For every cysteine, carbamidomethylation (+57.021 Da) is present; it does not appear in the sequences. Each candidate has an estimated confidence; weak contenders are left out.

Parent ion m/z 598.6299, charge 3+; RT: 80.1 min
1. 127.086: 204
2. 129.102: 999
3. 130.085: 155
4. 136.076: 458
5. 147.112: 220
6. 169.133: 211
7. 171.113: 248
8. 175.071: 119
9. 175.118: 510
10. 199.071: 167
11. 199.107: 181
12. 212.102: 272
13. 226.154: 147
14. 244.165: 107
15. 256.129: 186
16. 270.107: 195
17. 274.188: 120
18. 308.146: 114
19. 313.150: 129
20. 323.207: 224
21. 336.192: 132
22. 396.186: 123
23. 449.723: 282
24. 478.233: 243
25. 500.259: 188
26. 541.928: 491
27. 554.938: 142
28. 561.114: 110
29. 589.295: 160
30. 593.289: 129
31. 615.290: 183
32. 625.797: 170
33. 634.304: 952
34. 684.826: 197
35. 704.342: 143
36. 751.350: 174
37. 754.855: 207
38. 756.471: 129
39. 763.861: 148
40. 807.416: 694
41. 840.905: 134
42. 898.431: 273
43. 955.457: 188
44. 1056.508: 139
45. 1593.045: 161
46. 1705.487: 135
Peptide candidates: {"IGPTGTPNTGPSVDHTSR": "99%"}
Calculated monoisotopic mass: 1792.8704 Da
Precursor error: -1.4 ppm
Matched intensity: 47%
Protein: MAM and LDL-receptor class A domain-containing protein 1 (TRIADDRAFT_59472, B3S5T8)
Interpreted peaks:
171.113,b(2)
175.118,y(1)
256.129,internal-GPT
308.146,y(5)²⁺
313.150,internal-TPN
449.723,y(8)²⁺
478.233,y(9)²⁺
500.259,y(4)
541.928,y(16)³⁺
615.290,y(5)
625.797,y(12)-NH3²⁺
634.304,y(12)²⁺
684.826,y(13)²⁺
704.342,y(14)-H2O²⁺
754.855,y(15)-H2O²⁺
763.861,y(15)²⁺
840.905,y(17)²⁺
898.431,y(8)
955.457,y(9)
1056.508,y(10)

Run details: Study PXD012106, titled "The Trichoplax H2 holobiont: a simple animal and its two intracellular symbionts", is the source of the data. Biological source: Trichoplax sp. H2. Conditions of this sample: material: whole animals. enzyme=trypsin. Instrument used: Q Exactive. Fragmentation used: HCD.